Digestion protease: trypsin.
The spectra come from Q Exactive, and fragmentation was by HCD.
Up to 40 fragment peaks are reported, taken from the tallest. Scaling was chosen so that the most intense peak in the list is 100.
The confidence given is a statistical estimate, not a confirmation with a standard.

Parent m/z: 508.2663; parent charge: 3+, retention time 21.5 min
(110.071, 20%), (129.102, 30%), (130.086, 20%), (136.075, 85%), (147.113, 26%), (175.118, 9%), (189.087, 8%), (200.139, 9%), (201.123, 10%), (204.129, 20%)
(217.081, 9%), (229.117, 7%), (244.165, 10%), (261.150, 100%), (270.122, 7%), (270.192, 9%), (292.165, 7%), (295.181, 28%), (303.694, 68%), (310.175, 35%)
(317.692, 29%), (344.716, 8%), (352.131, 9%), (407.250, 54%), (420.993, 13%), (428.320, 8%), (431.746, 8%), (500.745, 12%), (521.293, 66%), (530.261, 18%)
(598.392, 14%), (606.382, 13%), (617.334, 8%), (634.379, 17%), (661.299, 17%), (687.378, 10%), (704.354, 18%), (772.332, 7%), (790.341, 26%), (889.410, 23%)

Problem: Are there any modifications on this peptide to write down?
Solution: No.

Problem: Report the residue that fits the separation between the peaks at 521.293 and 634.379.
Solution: The two peaks differ by 113.086; this matches leucine or isoleucine (L/I), residue mass 113.084.

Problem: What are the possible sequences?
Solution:
#1 RIHNIVEMGYYK (99%)

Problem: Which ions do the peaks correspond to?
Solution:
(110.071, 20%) Imm-H, (129.102, 30%) y1-H2O, (130.086, 20%) y1-NH3, (136.075, 85%) Imm-Y, (147.113, 26%) y1, (175.118, 9%) ?, (189.087, 8%) ?, (200.139, 9%) ?, (201.123, 10%) internal VE-CO, (204.129, 20%) b3 2+
(217.081, 9%) ?, (229.117, 7%) internal VE, (244.165, 10%) ?, (261.150, 100%) b4 2+, (270.122, 7%) ?, (270.192, 9%) b2, (292.165, 7%) y2-H2O, (295.181, 28%) ?, (303.694, 68%) ?, (310.175, 35%) y2
(317.692, 29%) b5 2+, (344.716, 8%) ?, (352.131, 9%) internal MGY, (407.250, 54%) b3, (420.993, 13%) ?, (428.320, 8%) ?, (431.746, 8%) b7 2+, (500.745, 12%) ?, (521.293, 66%) b4, (530.261, 18%) y4
(598.392, 14%) ?, (606.382, 13%) a5, (617.334, 8%) ?, (634.379, 17%) b5, (661.299, 17%) y5, (687.378, 10%) ?, (704.354, 18%) ?, (772.332, 7%) y6-H2O, (790.341, 26%) y6, (889.410, 23%) y7

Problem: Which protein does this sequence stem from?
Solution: Larval serum protein 1 beta chain (Lsp1beta, P11996), residues 402 to 413.

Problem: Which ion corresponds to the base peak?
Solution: Peak m/z 261.150 -> b4 2+: the first 4 residues (RIHN), charge 2+.

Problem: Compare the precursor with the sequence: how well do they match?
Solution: Calculated m/z 508.2660 implies an error of +0.6 ppm.

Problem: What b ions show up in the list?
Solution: b2, b3, b4, b5 and b7.